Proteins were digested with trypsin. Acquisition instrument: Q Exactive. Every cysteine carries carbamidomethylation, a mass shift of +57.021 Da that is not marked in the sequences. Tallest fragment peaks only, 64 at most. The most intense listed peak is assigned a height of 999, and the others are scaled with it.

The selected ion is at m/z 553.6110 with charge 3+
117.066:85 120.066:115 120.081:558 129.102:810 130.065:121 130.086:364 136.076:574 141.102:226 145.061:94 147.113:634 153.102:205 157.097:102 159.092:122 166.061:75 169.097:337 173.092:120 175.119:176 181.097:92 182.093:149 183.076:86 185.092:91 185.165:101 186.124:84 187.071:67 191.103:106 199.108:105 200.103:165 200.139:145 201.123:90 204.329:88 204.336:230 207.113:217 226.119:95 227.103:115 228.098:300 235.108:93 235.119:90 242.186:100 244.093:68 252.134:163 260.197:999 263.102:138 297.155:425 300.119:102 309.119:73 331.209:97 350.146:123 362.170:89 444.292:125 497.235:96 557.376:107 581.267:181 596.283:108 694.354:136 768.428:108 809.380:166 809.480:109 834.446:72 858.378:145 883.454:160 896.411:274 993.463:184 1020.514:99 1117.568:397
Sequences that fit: {"GSTPAQPHDFVFDLK": "almost certain, 99%"}
Modifications: none
Elemental formula: C76H111N19O23
Error: +0.7 ppm
Matched intensity: 45%
Cleavages seen: 7 of 14
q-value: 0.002
Measured neutral mass: 1657.811 Da
Termini: one end was not made by the enzyme
Residues the ladder does not order: G1-S2, T3-Q6, F10-D13
Marked peaks: {"260.197": "y2", "129.102": "y1-H2O", "147.113": "y1", "120.081": "imm F", "297.155": "internal PAQ", "1117.568": "y9", "130.086": "y1-NH3", "228.098": "b3-H2O", "883.454": "y7", "350.146": "internal PHD", "768.428": "y6", "596.283": "internal PHDFV", "242.186": "y2-H2O", "1020.514": "y8", "145.061": "b2", "362.170": "internal DFV", "117.066": "a2"}